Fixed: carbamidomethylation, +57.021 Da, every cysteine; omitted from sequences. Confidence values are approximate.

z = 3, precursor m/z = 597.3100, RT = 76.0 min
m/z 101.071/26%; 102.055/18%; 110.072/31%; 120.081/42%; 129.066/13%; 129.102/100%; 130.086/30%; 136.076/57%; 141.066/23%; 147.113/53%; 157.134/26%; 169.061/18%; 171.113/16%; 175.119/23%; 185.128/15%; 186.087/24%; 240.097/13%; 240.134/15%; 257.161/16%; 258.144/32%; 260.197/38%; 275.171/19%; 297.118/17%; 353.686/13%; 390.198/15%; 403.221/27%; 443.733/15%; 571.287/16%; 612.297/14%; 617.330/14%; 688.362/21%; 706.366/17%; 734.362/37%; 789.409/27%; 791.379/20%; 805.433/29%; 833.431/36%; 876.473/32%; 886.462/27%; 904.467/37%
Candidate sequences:
  IWRDYVAPTANLDQK 99%
Theoretical neutral mass: 1788.9159 Da | Precursor mass error: -4.3 ppm | Share of listed intensity explained: 62% | Species: Homo sapiens | Observed mass: 1788.908 Da
Interpreted peaks: 147.113 y(1); 275.171 y(2); 390.198 y(3); 617.330 y(5); 688.362 y(6); 789.409 y(7); 886.462 y(8); 443.733 y(8)++; 734.362 b(5); 833.431 b(6); 904.467 b(7); 129.102 y(1)-H2O; 130.086 y(1)-NH3; 257.161 y(2)-H2O; 258.144 y(2)-NH3; 706.366 a(5); 805.433 a(6); 876.473 a(7); 612.297 internal PTANLD; 101.071 immonium Q; 136.076 immonium Y

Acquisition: The analysed material came from Homo sapiens. Experimental condition: material: peripheral blood mononuclear cells; treatment: untreated control; extract: cytoplasmic proteins; method: LC-MS/MS, Q Exactive. Cleaved with trypsin. Which fragmentation method? HCD.